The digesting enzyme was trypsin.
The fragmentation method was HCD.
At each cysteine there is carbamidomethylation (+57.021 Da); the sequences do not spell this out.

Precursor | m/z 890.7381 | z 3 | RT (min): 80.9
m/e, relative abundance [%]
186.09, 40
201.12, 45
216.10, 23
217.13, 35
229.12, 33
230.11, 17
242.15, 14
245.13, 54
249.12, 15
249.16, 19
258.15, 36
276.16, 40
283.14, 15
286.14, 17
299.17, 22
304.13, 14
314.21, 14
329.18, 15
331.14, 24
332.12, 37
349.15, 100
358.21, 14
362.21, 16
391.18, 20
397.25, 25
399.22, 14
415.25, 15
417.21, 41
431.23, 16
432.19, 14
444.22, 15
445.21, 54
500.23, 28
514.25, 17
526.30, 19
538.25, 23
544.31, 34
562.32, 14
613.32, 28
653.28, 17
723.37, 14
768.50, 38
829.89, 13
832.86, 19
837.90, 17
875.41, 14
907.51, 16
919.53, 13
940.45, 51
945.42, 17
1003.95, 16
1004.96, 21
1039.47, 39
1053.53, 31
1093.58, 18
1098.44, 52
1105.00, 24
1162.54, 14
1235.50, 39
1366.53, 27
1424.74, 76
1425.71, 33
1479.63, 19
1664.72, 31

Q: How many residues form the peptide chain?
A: Length: 23 residues.

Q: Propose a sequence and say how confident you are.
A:
* QGYIMATQIGQIMHGMEQDFDEK | high

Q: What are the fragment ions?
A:
349.15 → b3+
445.21 → b4-NH3+
1098.44 → y9+
417.21 → internal IMAT
276.16 → y2+
186.09 → b2+
1235.50 → y10+
1039.47 → y18++
332.12 → b3-NH3+
258.15 → y2-H2O+
1664.72 → y14+
1366.53 → y11+
331.14 → b3-H2O+
1105.00 → y19++
538.25 → y4+
299.17 → internal QIG
391.18 → y3+
832.86 → y14++
1479.63 → y12+
230.11 → internal TQ
653.28 → y5+
1003.95 → y17++
444.22 → b4-H2O+
242.15 → internal QI
875.41 → b8-H2O+
432.19 → internal MATQ

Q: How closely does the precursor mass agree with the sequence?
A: Theoretical m/z = 890.7381, thus error = 0.0 ppm.

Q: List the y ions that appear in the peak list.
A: y2, y3, y4, y5, y9, y10, y11, y12, y14, y17, y18 and y19.